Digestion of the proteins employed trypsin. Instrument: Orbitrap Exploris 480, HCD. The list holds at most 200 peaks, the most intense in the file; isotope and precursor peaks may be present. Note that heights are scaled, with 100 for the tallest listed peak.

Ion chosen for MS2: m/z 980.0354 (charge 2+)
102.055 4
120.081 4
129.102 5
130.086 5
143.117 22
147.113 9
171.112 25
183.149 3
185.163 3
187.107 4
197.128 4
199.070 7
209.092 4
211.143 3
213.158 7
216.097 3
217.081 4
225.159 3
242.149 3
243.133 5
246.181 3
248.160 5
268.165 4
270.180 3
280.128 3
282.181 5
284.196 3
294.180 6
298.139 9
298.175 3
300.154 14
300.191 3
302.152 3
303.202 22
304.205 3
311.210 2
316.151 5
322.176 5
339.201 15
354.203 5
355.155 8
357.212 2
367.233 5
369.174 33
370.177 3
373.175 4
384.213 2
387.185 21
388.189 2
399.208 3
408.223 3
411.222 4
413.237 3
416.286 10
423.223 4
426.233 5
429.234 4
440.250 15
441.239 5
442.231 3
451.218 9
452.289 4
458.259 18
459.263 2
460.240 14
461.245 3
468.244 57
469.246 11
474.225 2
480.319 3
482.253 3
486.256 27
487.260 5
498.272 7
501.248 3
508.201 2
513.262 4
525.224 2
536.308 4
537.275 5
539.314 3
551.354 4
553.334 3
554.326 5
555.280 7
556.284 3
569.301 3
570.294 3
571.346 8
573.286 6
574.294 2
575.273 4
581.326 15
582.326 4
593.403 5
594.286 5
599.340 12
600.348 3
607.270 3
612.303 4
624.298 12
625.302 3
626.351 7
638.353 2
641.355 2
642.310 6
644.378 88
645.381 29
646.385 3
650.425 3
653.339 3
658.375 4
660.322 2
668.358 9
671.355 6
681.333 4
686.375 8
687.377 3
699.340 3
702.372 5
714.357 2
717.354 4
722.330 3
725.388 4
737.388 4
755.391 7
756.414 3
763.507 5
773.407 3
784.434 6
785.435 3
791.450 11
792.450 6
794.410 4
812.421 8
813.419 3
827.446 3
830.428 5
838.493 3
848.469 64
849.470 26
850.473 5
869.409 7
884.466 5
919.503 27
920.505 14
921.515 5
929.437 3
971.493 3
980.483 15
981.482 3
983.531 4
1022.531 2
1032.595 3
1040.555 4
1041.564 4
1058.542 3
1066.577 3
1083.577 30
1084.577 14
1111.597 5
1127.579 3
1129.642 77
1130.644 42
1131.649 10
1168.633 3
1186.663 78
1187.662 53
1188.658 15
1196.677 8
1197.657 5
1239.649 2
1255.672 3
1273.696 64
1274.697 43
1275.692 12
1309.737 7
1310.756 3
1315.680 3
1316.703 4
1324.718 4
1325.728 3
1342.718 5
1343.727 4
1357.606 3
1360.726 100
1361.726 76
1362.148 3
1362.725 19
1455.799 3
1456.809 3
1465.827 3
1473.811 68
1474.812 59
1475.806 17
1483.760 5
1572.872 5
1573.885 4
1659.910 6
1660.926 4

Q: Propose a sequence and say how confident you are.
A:
- GIESVLSSGPLAGFPMLGVK	99%

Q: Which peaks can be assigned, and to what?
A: y1 (147.113) | y2 (246.181) | y3 (303.202) | y4 (416.286) | y6 (644.378) | y7 (791.450) | y8 (848.469) | y9 (919.503) | y10 (1032.595) | y11 (1129.642) | y12 (1186.663) | y13 (1273.696) | y14 (1360.726) | y15 (1473.811) | y16 (1572.872) | y17 (1659.910) | b2 (171.112) | b3 (300.154) | b4 (387.185) | b5 (486.256) | b6 (599.340) | b7 (686.375) | b8 (773.407) | b9 (830.428) | b11 (1040.555) | b12 (1111.597) | b14 (1315.680) | y1-H2O (129.102) | y1-NH3 (130.086) | y14-H2O (1342.718) | y15-H2O (1455.799) | b4-H2O (369.174) | b5-H2O (468.244) | b6-H2O (581.326) | b7-H2O (668.358) | b8-H2O (755.391) | b9-H2O (812.421) | a2 (143.117) | a5 (458.259) | a6 (571.346) | a7 (658.375) | internal-PL-CO (183.149) | internal-SV (187.107) | internal-ES-H2O (199.070) | internal-PL (211.143) | internal-ES (217.081) | internal-LAG (242.149) | internal-IE (243.133) | internal-GPL (268.165) | internal-LGV (270.180) | internal-PLA (282.181) | internal-ESV-H2O (298.139) | internal-SVL (300.191) | internal-GFP (302.152) | internal-ESV (316.151) | internal-GPLA (339.201) | internal-PMLG (399.208) | internal-IESV (429.234) | internal-PMLGV (498.272) | E immonium (102.055) | F immonium (120.081) | y3 isotope (304.205) | b4-H2O isotope (370.177) | b4 isotope (388.189) | a5 isotope (459.263) | b5-H2O isotope (469.246) | b5 isotope (487.260) | b6-H2O isotope (582.326) | b6 isotope (600.348) | y6 isotope (645.381) | y6 2nd isotope (646.385) | b7 isotope (687.377) | y7 isotope (792.450) | b9-H2O isotope (813.419) | y8 isotope (849.470) | y8 2nd isotope (850.473) | y9 isotope (920.505) | y9 2nd isotope (921.515) | b11 isotope (1041.564) | y11 isotope (1130.644) | y11 2nd isotope (1131.649) | y12 isotope (1187.662) | y12 2nd isotope (1188.658) | y13 isotope (1274.697) | y13 2nd isotope (1275.692) | y14-H2O isotope (1343.727) | y14 isotope (1361.726) | y14 2nd isotope (1362.725) | y15-H2O isotope (1456.809) | y15 isotope (1474.812) | y15 2nd isotope (1475.806) | y16 isotope (1573.885) | y17 isotope (1660.926)
Probable co-eluting peptide: VLAPLGVLLPNGLGLNVDGK [z=2] - b2 (213.158) | b3 (284.196) | b6 (551.354) | b7 (650.425) | y7 (702.372) | b8 (763.507) | y11 (1083.577) | y13 (1309.737) | y15 (1465.827)